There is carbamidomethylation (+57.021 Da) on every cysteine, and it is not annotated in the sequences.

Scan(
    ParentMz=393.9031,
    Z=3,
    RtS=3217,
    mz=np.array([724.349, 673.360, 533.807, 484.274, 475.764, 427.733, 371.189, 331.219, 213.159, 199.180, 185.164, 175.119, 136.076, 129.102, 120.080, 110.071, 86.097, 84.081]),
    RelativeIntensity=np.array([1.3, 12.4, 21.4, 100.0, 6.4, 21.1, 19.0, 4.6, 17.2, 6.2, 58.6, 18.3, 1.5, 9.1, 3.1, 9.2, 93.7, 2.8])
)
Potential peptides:
1. LVLIGHSERR [near certain]
Mods: none
Formula: C51H90N18O14
Precursor error: -0.8 ppm
Intensity explained: 91%
Bond coverage: 6 of 9
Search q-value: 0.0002
From protein: Triosephosphate isomerase (tpiA, Q88DV4)
Observed mass: 1178.687 Da
Interpreted peaks:
86.097,Imm-L/I
110.071,Imm-H
175.119,y1
185.164,a2
213.159,b2
331.219,y2
371.189,y6²⁺
427.733,y7²⁺
475.764,y8-NH3²⁺
484.274,y8²⁺
533.807,y9²⁺
724.349,y6-NH3

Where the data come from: Source organism: Pseudomonas putida KT2440. The sample: strain: PaW85 (KT2440 isogenic); material: whole cells; genotype: rluA deletion; medium: M9 glucose + casamino acids; time: mid-log phase. Protein digestion was performed with trypsin. The experiment used LTQ Orbitrap XL as its mass spectrometer.